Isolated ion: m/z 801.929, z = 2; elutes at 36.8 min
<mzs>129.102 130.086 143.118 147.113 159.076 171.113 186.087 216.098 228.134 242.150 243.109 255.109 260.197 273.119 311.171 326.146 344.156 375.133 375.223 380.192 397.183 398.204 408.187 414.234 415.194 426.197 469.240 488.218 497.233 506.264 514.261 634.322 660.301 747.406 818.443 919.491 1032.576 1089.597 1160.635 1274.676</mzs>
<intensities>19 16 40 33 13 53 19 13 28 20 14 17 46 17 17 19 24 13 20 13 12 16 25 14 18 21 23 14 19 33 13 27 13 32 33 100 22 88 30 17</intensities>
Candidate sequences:
- VAGTNAGITALQMDIK [99%]
Modifications: none | Calculated monoisotopic mass: 1601.8447 Da | Bond coverage: 14 of 15 | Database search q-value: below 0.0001 | Source protein: Polyribonucleotide nucleotidyltransferase (pnp, B6ENE6) | Position in protein: 496-511 | Protein's organism: Aliivibrio salmonicida
Peak identities: 129.102 (y1-18), 130.086 (y1-17), 143.118 (a2), 147.113 (y1), 159.076 (internal GT), 171.113 (b2), 186.087 (internal NA), 216.098 (internal TN), 228.134 (b3), 242.150 (internal LQ), 243.109 (internal NAG), 255.109 (internal GTN-18), 260.197 (y2), 273.119 (internal GTN), 311.171 (b4-18), 344.156 (internal AGTN), 375.133 (internal QMD), 375.223 (y3), 414.234 (internal TALQ), 426.197 (b5-17), 488.218 (internal LQMD), 497.233 (b6-17), 506.264 (y4), 514.261 (b6), 634.322 (y5), 747.406 (y6), 818.443 (y7), 919.491 (y8), 1032.576 (y9), 1089.597 (y10), 1160.635 (y11), 1274.676 (y12)

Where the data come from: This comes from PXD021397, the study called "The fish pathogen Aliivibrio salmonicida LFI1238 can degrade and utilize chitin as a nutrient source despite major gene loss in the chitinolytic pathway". The sample comes from Aliivibrio salmonicida LFI1238. Sample details: strain: LFI1238; medium: minimal medium with 1% beta-chitin as sole carbon source; time: mid-exponential phase. The digestion used trypsin. Spectra were recorded on Q Exactive using HCD fragmentation.